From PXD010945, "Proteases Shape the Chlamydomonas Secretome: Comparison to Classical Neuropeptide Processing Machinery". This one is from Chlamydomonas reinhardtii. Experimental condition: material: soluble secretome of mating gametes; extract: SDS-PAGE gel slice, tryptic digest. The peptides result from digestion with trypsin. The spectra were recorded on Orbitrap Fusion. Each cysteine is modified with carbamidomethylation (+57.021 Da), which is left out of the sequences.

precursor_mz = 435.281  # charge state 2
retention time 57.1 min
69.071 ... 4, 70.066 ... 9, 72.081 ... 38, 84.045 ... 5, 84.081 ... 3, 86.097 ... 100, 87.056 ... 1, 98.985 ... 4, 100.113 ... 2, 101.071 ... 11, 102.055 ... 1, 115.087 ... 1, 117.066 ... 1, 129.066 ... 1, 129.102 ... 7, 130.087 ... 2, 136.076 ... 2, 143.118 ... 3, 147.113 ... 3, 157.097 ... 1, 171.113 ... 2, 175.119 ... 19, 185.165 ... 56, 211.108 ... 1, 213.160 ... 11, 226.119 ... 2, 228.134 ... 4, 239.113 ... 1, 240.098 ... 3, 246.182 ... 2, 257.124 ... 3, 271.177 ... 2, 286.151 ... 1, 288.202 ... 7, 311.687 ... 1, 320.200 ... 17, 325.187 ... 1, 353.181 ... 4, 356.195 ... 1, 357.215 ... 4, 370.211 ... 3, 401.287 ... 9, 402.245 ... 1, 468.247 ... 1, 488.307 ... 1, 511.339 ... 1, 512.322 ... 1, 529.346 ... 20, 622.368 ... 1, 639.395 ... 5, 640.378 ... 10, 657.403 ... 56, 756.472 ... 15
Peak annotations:
y1: 175.12
y2: 288.20
y3: 401.29
y4: 529.35
y5: 657.40
y6: 756.47
b2: 213.16
y2-NH3: 271.18
y4-NH3: 512.32
y5-NH3: 640.38
a2: 185.17
internal VQ: 228.13
internal QQ: 257.12
internal VQQ: 356.20
internal QQL: 370.21
immonium V: 72.08
immonium Q-NH3: 84.05
immonium L/I: 86.10
immonium Q: 101.07
Ranking:
#1 IVQQLIR	0.95
Formula: C39H72N12O10 | Theoretical neutral mass: 868.5494 Da | Explained intensity: 79% | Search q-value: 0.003 | Neutral mass: 868.547 Da